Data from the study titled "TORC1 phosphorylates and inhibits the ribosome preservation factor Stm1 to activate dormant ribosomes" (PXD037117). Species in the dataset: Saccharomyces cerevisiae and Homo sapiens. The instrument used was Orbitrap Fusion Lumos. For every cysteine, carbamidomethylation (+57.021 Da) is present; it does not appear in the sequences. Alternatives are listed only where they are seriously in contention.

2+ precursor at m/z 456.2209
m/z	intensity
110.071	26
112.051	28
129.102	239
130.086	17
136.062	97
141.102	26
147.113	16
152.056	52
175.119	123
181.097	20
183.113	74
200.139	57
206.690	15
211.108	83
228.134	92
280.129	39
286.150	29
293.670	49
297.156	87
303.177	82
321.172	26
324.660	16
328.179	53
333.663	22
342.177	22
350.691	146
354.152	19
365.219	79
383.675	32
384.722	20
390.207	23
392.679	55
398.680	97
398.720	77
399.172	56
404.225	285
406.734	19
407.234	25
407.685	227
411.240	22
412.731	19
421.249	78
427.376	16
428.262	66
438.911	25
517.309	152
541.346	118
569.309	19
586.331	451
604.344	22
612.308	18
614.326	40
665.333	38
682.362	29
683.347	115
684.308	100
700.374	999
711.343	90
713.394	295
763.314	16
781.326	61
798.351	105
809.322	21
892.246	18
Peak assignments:
y1+ +R: 175.12
y2+ +Q: 303.18
y3+ +T: 404.23
y4+ +L: 517.31
y5+ +S(ph): 684.31
y6+ +N: 798.35
b2+ +IN: 228.13
y2-NH3+: 286.15
y5-H3PO4+: 586.33
y5-H3PO4++: 293.67
y6-H3PO4+: 700.37
y6-NH3+: 781.33
y6-H3PO4++: 350.69
b2-NH3+: 211.11
b3-H3PO4+: 297.16
a2+: 200.14
precursor-H3PO4++: 407.23
Rank 1: INS(ph)LTQR (99%)
Mods: phosphorylation on S3 | Calculated monoisotopic mass: 910.4273 Da | Explained intensity: 53%